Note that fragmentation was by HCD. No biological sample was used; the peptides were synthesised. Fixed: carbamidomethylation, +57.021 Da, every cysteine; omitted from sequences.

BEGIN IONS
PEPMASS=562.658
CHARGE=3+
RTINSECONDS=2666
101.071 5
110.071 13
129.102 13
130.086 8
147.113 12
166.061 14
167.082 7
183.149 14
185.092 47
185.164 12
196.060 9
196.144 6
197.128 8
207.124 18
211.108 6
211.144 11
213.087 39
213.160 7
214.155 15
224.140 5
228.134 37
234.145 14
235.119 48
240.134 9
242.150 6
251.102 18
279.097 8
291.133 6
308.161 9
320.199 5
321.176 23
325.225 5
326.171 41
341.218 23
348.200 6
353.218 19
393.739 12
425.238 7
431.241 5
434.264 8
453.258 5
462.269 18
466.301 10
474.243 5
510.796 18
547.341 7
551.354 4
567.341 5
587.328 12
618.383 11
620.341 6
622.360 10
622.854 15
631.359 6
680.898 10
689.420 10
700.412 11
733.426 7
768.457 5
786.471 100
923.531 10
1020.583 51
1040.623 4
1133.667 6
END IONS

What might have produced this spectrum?
1. DPLVQLPHPAALISSK, probability 0.99

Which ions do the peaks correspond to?
ion	m/z
imm. Q	101.071
imm. H	110.071
y1-H2O	129.102
y1-NH3	130.086
y1	147.113
int. PL-CO	183.149
a2	185.092
int. LV-CO	185.164
int. PH-CO	207.124
int. PL	211.144
b2	213.087
int. LV	213.160
int. QL-CO	214.155
int. VQ	228.134
y2	234.145
int. PH	235.119
int. PAA	240.134
int. QL	242.150
b3-H2O	308.161
y3	321.176
b3	326.171
int. LVQ	341.218
int. LPH	348.200
int. PAAL	353.218
y8++	393.739
b4	425.238
y4	434.264
y9++	462.269
int. PAALI	466.301
int. PHPAA	474.243
y10++	510.796
y5	547.341
int. PLVQL	551.354
y11++	567.341
int. PHPAAL	587.328
y6	618.383
y12-H2O++	622.360
y12-NH3++	622.854
y12++	631.359
y13++	680.898
y7	689.420
y8-H2O	768.457
y8	786.471
y9	923.531
y10	1020.583
y11	1133.667

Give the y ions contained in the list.
y1, y2, y3, y4, y5, y6, y7, y8, y9, y10, y11, y12 and y13.

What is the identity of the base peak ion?
Assignment for m/z 786.471: y8, i.e. the last 8 residues (PAALISSK), charge 1+.

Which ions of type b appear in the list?
b2, b3 and b4.